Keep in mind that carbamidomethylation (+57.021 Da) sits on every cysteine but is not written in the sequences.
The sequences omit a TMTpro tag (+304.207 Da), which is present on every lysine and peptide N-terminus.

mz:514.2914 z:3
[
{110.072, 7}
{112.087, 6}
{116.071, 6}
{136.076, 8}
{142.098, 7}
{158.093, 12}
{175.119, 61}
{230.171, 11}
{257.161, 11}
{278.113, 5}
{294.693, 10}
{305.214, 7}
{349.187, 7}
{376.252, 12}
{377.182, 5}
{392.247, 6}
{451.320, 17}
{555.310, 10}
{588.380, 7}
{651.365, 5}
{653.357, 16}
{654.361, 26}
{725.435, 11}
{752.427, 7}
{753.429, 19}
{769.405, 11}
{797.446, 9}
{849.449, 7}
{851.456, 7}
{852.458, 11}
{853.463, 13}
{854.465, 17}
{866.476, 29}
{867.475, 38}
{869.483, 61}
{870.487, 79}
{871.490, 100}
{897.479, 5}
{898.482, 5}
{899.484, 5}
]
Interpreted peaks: 110.072 is imm(H), 136.076 is imm(Y), 294.693 is y2^2, 305.214 is cleaved tag, 392.247 is b1, 451.320 is y1, 555.310 is b2, 588.380 is y2, 769.405 is b4, 869.483 is y5-H2O
Match: SYVDSPHK - almost certain
PTMs: only the fixed ones
Calculated monoisotopic mass: 1539.8542 Da
Error: -1.2 ppm
Share of listed intensity explained: 21%
Cleavages seen: 5 of 7
Precursor neutral mass: 1539.852 Da

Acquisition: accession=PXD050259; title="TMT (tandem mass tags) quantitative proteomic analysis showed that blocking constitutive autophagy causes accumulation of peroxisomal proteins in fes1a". Source species: Arabidopsis thaliana. Recorded for this sample: material: seedlings; medium: MS solid medium. Enzymatic digestion was performed using trypsin. For these measurements the instrument was Q Exactive HF and fragmentation was done by HCD.